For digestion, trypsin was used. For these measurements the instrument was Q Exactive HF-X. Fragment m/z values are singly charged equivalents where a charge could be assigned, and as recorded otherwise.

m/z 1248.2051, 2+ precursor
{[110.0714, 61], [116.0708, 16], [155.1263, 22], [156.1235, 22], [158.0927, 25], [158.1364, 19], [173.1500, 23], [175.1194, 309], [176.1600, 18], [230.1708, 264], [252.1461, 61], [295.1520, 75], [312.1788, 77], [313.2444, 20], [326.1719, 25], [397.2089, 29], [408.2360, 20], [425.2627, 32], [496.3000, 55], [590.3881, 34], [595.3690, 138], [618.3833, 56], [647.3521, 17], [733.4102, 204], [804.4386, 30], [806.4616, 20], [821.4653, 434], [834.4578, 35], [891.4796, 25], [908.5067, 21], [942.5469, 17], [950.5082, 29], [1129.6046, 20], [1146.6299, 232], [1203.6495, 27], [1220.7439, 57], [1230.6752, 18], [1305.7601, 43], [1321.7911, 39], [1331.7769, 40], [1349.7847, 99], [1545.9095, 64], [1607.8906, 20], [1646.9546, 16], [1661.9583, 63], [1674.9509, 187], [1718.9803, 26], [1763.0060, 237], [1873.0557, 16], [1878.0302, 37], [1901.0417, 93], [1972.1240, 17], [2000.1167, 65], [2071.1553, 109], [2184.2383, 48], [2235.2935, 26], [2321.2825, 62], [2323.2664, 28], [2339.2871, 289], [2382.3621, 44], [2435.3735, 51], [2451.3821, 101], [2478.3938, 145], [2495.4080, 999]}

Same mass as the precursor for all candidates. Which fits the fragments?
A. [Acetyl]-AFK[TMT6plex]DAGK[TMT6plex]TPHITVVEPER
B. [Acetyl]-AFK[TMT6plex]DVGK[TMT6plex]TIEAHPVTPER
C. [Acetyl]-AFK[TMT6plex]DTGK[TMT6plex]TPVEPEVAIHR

C. For the b and y ions, the match counts are 9 for A, 8 for B and 25 for C.

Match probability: 0.99
Matched peaks: 110.0714 [H immonium] | 158.0927 [y1-NH3] | 175.1194 [y1] | 230.1708 [cleaved tag] | 295.1520 [y2-NH3] | 312.1788 [y2] | 326.1719 [internal PVE] | 397.2089 [internal PEVA] | 408.2360 [y3-NH3] | 425.2627 [y3] | 496.3000 [y4] | 590.3881 [a3] | 595.3690 [y5] | 618.3833 [b3] | 647.3521 [internal PEVAIH] | 733.4102 [b4] | 804.4386 [y7-NH3] | 806.4616 [a5] | 821.4653 [y7] | 834.4578 [b5] | 891.4796 [b6] | 950.5082 [y8] | 1129.6046 [y10-NH3] | 1146.6299 [y10] | 1321.7911 [a8] | 1331.7769 [b8-H2O] | 1349.7847 [b8] | 1545.9095 [b10] | 1646.9546 [a11] | 1661.9583 [y13] | 1674.9509 [b11] | 1763.0060 [y14] | 1873.0557 [a13] | 1878.0302 [y15] | 1901.0417 [b13] | 1972.1240 [a14] | 2000.1167 [b14] | 2071.1553 [b15] | 2184.2383 [b16] | 2235.2935 [y16] | 2321.2825 [b17] | 2382.3621 [y17] | 2495.4080 [parent]